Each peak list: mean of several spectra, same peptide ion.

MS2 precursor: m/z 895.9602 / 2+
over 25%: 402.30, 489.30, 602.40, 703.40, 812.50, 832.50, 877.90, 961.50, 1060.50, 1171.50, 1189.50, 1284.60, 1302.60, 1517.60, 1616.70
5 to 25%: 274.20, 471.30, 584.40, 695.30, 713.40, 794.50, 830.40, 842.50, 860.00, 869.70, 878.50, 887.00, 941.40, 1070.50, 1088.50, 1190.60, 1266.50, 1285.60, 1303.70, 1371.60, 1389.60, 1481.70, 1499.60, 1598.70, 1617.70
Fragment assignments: 274.20 y2, 402.30 y3, 471.30 b6-H2O or y4-H2O, 489.30 y4 or b6, 584.40 b7-H2O or y5-H2O, 602.40 y5 or b7, 703.40 y6, 713.40 b8-H2O, 812.50 b9-H2O, 830.40 b9, 832.50 y7, 887.00 precursor-H2O^2+, 941.40 b10-H2O, 961.50 y8, 1060.50 y9, 1070.50 b11-H2O, 1088.50 b11, 1171.50 b12-H2O or y10-H2O, 1189.50 y10 or b12, 1284.60 b13-H2O, 1285.60 b13-H2O 13C, 1302.60 y11 or b13, 1371.60 b14-H2O, 1389.60 b14, 1499.60 b15-H2O, 1517.60 b15, 1598.70 b16-H2O, 1616.70 b16, 1617.70 b16 13C
Candidates:
- GSGTSVLEVEETISQVR: 99%
Modifications: none
Calculated mass: 1789.9058 Da
Share of listed intensity explained: 83%
Protein: Signal recognition particle subunit SRP54 (srp54, P21565)
Location: 405-421
Taxon: Schizosaccharomyces pombe
Residues the ladder does not order: G1-E8, T12-S14

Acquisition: Taxonomy: Schizosaccharomyces pombe. Fragmentation method: CID. Low-resolution MS/MS; allow 0.5 m/z on fragment masses.